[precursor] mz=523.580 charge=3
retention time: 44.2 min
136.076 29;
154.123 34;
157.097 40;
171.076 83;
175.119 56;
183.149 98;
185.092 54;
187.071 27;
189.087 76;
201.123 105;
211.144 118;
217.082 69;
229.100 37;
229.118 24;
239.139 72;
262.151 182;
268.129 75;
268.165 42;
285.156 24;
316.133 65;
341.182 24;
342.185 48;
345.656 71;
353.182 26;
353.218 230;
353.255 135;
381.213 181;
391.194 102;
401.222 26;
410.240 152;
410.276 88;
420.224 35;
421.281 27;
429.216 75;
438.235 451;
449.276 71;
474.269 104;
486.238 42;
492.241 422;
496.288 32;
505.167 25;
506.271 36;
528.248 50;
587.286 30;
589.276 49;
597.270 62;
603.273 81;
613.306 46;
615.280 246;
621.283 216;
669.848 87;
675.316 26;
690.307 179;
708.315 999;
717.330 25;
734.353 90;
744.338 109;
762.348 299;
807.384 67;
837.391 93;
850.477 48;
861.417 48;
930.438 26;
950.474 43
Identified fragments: {"y1 +R": 175.119, "y2 +S": 262.151, "y3 +E": 391.194, "y4 +T": 492.241, "y5 +E": 621.283, "y6 +S": 708.315, "y7 +V": 807.384, "b2 +SP": 185.092, "b3 +M": 316.133, "b4 +L": 429.216, "b5 +G": 486.238, "b6 +E": 615.280, "b7 +F": 762.348, "b8 +V": 861.417, "y5-18": 603.273, "y6-18": 690.307, "y6-18(2+)": 345.656, "b6-18": 597.270, "b7-18": 744.338, "b9-18": 930.438, "a2": 157.097, "a4": 401.222, "a6": 587.286, "a7": 734.353, "internal-GE": 187.071, "internal-SE-28": 189.087, "internal-SE": 217.082, "internal-PM": 229.100, "internal-PML": 342.185, "internal-PMLGE": 528.248, "internal-PMLGEF": 675.316}
Putative IDs:
- SPMLGEFVSETESR - confident
Modifications: none
Molecular formula: C66H105N17O25S
Calculated mass: 1567.7188 Da
Share of listed intensity explained: 59%
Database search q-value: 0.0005
Taxon: Homo sapiens
Measured neutral mass: 1567.718 Da
Order taken from the database: S1-P2

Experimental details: Material from Homo sapiens was analysed. Digestion of the proteins employed trypsin. The spectra come from Orbitrap Fusion Lumos, and fragmentation was by HCD.